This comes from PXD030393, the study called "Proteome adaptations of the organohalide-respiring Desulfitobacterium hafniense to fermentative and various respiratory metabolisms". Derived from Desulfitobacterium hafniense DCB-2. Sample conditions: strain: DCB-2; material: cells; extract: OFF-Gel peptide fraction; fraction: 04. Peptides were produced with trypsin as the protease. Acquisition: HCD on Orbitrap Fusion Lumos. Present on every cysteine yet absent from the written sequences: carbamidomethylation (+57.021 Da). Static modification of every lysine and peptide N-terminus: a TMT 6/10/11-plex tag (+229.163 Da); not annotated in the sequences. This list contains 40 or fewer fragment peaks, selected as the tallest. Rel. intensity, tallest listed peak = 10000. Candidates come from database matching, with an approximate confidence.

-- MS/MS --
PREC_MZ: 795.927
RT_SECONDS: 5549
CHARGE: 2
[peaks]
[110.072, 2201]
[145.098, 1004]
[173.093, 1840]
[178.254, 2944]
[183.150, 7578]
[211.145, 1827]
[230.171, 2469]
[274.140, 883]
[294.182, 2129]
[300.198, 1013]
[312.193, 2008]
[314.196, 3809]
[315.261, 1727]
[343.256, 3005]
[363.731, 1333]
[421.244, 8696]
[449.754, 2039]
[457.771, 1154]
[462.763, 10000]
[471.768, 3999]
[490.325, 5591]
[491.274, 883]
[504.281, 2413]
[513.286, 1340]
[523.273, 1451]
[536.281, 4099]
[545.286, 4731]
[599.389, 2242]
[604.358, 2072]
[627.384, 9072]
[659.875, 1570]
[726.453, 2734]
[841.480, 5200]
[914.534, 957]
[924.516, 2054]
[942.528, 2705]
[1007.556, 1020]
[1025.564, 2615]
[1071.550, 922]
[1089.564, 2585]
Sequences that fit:
- IFHVDTM(+15.99)PITAT: 0.99
PTMs: oxidation on M7 | Monoisotopic mass: 1589.8326 Da | Matched intensity: 72% | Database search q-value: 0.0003 | Species: Desulfitobacterium hafniense | Stretches of unproven order: P8-T12
Fragment ions:
343.256 → b1
490.325 → b2
627.384 → b3
726.453 → b4
841.480 → b5
942.528 → b6
471.768 → b6(2+)
1089.564 → b7
545.286 → b7(2+)
173.093 → y2-H2O
274.140 → y3-H2O
924.516 → b6-H2O
462.763 → b6-H2O(2+)
1025.564 → b7-CH4SO
1071.550 → b7-H2O
536.281 → b7-H2O(2+)
315.261 → a1
599.389 → a3
914.534 → a6
183.150 → int. PI-CO
211.145 → int. PI
294.182 → int. PIT-H2O
312.193 → int. PIT
110.072 → imm H
230.171 → tag ion